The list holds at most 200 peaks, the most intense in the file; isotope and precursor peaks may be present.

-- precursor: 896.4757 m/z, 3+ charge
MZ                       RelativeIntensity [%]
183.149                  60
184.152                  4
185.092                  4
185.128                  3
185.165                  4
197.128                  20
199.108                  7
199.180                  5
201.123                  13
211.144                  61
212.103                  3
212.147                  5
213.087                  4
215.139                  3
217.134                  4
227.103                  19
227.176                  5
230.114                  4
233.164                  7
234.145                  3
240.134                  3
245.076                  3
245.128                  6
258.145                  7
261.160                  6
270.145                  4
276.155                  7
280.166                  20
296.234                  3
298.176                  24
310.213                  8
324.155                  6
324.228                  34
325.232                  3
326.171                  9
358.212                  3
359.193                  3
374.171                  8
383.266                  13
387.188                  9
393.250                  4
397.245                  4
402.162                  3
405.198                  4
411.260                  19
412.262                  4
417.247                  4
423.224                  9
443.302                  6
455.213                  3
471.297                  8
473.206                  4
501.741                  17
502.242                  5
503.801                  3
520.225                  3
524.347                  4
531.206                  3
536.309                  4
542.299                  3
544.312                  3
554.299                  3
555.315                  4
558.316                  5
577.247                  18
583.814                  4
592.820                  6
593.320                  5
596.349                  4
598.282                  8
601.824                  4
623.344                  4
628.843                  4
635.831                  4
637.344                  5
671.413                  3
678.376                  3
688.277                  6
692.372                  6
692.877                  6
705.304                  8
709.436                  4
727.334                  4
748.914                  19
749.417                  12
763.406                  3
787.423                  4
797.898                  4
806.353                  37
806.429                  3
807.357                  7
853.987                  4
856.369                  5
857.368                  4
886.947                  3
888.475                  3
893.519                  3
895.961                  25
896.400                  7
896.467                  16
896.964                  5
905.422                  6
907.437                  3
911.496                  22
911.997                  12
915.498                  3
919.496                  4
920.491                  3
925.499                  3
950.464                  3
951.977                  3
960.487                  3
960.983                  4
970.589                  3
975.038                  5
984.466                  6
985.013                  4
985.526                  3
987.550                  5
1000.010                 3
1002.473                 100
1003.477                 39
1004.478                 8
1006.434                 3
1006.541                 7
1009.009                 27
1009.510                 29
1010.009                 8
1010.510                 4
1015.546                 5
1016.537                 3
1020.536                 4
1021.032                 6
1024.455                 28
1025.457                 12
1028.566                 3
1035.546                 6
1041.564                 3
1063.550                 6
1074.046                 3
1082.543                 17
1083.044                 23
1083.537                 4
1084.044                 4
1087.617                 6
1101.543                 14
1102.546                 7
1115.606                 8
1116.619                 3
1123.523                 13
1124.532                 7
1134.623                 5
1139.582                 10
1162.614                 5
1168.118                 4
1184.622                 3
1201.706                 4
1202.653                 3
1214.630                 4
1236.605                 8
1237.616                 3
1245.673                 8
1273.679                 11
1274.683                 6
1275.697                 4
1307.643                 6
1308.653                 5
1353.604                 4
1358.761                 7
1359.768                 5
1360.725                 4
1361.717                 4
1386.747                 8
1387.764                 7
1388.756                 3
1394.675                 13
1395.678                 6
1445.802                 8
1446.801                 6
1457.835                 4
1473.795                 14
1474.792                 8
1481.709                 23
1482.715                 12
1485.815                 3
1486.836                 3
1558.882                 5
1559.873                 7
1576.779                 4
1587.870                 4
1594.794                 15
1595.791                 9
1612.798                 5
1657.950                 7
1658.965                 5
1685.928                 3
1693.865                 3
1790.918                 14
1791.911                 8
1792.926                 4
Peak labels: -
Ranked matches: no confident match

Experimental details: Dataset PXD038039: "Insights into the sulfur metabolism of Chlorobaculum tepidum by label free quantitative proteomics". Sample source (organism): Chlorobaculum tepidum TLS. The sample: material: whole cell lysate; time: 20 hours post incubation. The proteins underwent trypsin digestion. Method used for fragmentation: HCD.